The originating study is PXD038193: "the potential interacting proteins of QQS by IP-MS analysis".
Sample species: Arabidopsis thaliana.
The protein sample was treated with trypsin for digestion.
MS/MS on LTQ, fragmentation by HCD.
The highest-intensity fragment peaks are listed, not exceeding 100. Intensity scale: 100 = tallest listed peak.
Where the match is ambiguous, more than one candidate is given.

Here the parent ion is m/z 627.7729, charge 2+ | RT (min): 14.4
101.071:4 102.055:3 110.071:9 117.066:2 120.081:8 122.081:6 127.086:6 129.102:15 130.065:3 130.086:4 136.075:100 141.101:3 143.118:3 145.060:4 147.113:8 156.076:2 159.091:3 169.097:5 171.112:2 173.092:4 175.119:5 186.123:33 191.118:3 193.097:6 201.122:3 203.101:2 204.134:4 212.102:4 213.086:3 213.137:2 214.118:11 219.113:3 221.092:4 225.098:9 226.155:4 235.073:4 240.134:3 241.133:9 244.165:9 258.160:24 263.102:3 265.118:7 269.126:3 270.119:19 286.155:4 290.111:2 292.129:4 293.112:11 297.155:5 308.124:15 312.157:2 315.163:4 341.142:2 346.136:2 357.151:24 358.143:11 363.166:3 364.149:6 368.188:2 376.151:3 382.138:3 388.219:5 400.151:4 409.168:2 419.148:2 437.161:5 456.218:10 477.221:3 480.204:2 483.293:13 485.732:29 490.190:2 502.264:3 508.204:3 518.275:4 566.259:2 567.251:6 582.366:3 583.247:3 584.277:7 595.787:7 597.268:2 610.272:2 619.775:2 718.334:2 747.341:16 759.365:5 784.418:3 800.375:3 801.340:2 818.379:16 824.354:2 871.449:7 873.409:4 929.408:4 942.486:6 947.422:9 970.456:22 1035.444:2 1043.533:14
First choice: SGYEAYQVSHN (almost certain, 99%)
Mods: none
Calculated monoisotopic mass: 1253.5313 Da
Share of listed intensity explained: 38%
Bond coverage: 8 of 10
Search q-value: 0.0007
Neutral mass: 1253.531 Da
Specificity: one end was not made by the enzyme
Order not shown by the fragments: S1-G2, H10-N11
Peak labels:
270.119  y2 +HN
357.151  y3 +S
456.218  y4 +V
584.277  y5 +Q
747.341  y6 +Y
818.379  y7 +A
947.422  y8 +E
145.060  b2 +SG
308.124  b3 +Y
437.161  b4 +E
508.204  b5 +A
567.251  y5-NH3
929.408  y8-H2O
290.111  b3-H2O
490.190  b5-H2O
117.066  a2
409.168  a4
480.204  a5
346.136  int YEA-H2O
363.166  int AYQ
364.149  int YEA
101.071  Q immonium
102.055  E immonium
110.071  H immonium
136.075  Y immonium